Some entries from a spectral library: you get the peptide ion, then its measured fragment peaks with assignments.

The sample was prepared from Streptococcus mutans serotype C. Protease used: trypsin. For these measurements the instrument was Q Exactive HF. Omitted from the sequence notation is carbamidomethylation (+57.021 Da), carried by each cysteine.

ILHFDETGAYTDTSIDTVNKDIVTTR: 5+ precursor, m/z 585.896
(201.1232,0.257) = int SI / (216.4260,0.103) / (216.4516,0.171) / (217.0819,0.419) = int TD
(226.1187,0.160) / (229.1182,0.131) = int ID / (237.1242,0.168) = int YT-CO / (243.1459,0.156) = int NK
(247.1090,0.208) = int YT-H2O / (249.1593,0.557) / (251.1494,0.131) = int LH / (265.1185,0.172) = int YT
(274.1875,0.133) / (276.1665,0.161) = y2 / (277.1552,0.125) / (298.1408,0.194)
(300.1194,0.173) / (364.2336,0.431) = b3 / (377.2131,0.968) = y3 / (400.1623,0.156) = int HFD
(473.7679,0.200) = y8++ / (476.2828,0.649) = y4 / (511.3068,0.117) = b4 / (513.2475,0.134) = y23^5
(523.3033,0.132) = y9++ / (558.2875,0.132) / (573.8303,0.396) = y10++ / (589.3666,0.551) = y5
(622.3330,0.154) = y11-H2O++ / (622.8293,0.197) = y11-NH3++ / (626.3250,0.243) = b5 / (631.3401,0.914) = y11++
(642.2911,0.137) / (659.3684,0.260) / (673.3153,0.161) / (687.8824,0.293) = y12++
(704.3922,0.824) = y6 / (722.3946,0.115) = y13-H2O++ / (731.3989,0.323) = y13++ / (739.9215,0.193)
(740.4215,0.301) / (755.3713,0.329) = b6 / (758.4343,0.170) / (764.8657,0.136)
(781.9210,0.143) = y14++ / (786.3951,0.151) / (786.8599,0.146) / (787.3810,0.144)
(821.9522,0.162) / (832.4863,0.291) = y7 / (871.5239,0.225) / (895.4304,0.187) = b8-H2O
(913.4438,0.528) = b8 / (929.5038,0.165) = y8-NH3 / (943.5661,0.334) / (946.5310,0.785) = y8
(956.4749,0.132) / (957.4868,0.134) / (966.4594,0.132) = b9-H2O / (984.4767,1.000) = b9
(999.5703,0.186) / (1045.5885,0.151) / (1147.5320,0.259) = b10 / (1261.6755,0.247) = y11
Chance of being right: 0.99